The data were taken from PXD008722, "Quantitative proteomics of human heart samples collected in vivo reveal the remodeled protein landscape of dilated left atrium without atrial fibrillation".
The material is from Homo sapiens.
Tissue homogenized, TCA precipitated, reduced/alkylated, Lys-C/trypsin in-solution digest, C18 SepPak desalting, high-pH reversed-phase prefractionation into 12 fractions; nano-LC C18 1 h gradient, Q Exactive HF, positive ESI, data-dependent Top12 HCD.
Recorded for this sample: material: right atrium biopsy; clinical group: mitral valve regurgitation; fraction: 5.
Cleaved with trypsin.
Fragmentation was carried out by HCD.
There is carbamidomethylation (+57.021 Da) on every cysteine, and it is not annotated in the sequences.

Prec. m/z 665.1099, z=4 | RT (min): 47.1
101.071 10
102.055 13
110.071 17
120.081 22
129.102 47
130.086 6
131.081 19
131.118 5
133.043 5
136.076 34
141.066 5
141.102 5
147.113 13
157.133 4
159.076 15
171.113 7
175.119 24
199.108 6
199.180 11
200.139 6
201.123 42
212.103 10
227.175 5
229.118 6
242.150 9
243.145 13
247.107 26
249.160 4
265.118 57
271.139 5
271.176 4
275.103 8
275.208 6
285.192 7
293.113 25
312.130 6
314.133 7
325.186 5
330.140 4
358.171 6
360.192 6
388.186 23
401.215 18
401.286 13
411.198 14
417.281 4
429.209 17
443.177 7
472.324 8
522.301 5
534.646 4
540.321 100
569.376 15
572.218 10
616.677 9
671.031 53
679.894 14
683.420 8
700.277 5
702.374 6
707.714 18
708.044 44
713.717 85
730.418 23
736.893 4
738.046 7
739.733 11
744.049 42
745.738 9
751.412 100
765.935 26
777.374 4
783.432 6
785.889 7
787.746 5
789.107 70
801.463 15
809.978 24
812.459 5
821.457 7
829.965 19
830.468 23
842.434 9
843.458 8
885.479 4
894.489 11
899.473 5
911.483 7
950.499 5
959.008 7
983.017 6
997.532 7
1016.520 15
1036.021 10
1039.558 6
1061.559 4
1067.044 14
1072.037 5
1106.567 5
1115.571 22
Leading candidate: EYLLQYNDPNRRGLIENPALLR (confident)
Formula: C118H189N35O35
Precursor mass error: +0.7 ppm
Cleavages seen: 13 of 21
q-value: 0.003
Source protein: NADH dehydrogenase [ubiquinone] 1 beta subcomplex subunit 4 (NDUFB4, O95168)
Position in protein: 46-67
Taxon: Homo sapiens
Labelled peaks: Q immonium = 101.071, a1 = 102.055, Y immonium = 136.076, internal-GL = 171.113, y1 = 175.119, internal-LL-CO = 199.180, internal-PN = 212.103, internal-LL = 227.175, internal-LQ = 242.150, a2 = 265.118, y2-NH3 = 271.176, b2-H2O = 275.103, y5++ = 285.192, b2 = 293.113, b3-H2O = 388.186, y3 = 401.286, y4 = 472.324, y14+++ = 540.321, y5 = 569.376, y16+++ = 616.677, y17+++ = 671.031, y6 = 683.420, y18+++ = 713.717, y19+++ = 751.412, y20+++ = 789.107, y14-NH3++ = 801.463, y14++ = 809.978, y7 = 812.459, y21+++ = 843.458, y17-NH3++ = 997.532, b17-H2O++ = 1036.021, y18-NH3++ = 1061.559